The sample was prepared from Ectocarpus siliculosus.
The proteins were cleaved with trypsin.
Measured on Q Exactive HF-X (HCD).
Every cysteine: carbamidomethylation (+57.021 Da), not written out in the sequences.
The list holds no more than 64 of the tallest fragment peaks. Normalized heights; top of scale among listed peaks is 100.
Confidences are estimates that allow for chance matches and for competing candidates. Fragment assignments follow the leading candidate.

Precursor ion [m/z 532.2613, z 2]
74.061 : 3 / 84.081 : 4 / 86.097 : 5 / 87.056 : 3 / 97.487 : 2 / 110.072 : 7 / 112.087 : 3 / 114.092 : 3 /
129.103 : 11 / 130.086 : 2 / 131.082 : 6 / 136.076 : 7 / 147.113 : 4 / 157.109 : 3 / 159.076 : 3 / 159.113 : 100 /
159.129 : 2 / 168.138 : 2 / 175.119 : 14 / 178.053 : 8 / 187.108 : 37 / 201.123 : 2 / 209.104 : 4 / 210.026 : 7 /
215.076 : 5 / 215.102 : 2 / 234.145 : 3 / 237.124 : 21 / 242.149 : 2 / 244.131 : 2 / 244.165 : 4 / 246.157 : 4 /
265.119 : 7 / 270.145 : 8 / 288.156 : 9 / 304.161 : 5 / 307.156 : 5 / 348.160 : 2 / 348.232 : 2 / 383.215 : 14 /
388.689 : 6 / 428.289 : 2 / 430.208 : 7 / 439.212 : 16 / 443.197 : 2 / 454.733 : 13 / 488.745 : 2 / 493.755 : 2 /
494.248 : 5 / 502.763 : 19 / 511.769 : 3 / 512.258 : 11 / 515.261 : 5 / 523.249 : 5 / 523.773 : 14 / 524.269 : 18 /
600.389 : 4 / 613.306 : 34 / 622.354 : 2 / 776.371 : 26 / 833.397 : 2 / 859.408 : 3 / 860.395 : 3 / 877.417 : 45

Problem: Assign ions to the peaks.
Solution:
mz,ion
175.12,y1
246.16,y2
383.22,y3
512.26,y4
613.31,y5
307.16,y5++
776.37,y6
388.69,y6++
877.42,y7
439.21,y7++
488.75,y8++
187.11,b2
288.16,b3
157.11,y1-H2O
494.25,y4-H2O
859.41,y7-H2O
860.40,y7-NH3
430.21,y7-H2O++
270.15,b3-H2O
159.11,a2
201.12,int(VT)
209.10,int(HA)
237.12,int(TY-CO)
265.12,int(TY)
74.06,imm T
110.07,imm H
112.09,imm R-NH3
136.08,imm Y

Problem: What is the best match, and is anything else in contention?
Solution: SVTYTEHAR
Posterior probability: 0.99
Also possible: n/a